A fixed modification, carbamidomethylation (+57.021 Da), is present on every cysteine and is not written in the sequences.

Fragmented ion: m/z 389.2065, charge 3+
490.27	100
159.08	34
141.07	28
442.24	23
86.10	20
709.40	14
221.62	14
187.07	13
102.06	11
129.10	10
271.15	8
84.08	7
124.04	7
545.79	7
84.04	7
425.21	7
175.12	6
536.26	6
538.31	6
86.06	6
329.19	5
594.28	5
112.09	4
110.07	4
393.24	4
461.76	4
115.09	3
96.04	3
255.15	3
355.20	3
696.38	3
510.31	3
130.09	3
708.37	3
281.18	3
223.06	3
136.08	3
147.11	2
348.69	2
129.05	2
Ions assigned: y1 = 175.12, y3 = 329.19, y4 = 442.24, y4(2+) = 221.62, y7 = 709.40, y7(2+) = 355.20, y9(2+) = 461.76, y10(2+) = 490.27, b2 = 187.07, y2-NH3 = 255.15, y4-NH3 = 425.21, y11-H2O(2+) = 545.79, b6-H2O = 536.26, a2 = 159.08, GGR internal = 271.15, Imm-E-H2O = 84.04, Imm-L/I = 86.10, Imm-E = 102.06, Imm-R-NH3 = 112.09
Possible sequences: {"GEGGRPGLP[+15.9949]GPR": "90%"}
Mods: oxidation on P9
Molecular formula: C48H80N18O16
Monoisotopic mass: 1164.6000 Da
Error: -2.0 ppm
Explained intensity: 73%
Backbone bonds with an ion: 6 of 11
Observed mass: 1164.598 Da

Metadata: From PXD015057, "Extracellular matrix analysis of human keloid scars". Taxon: Homo sapiens. Digested with trypsin. The instrument in this experiment was Q Exactive.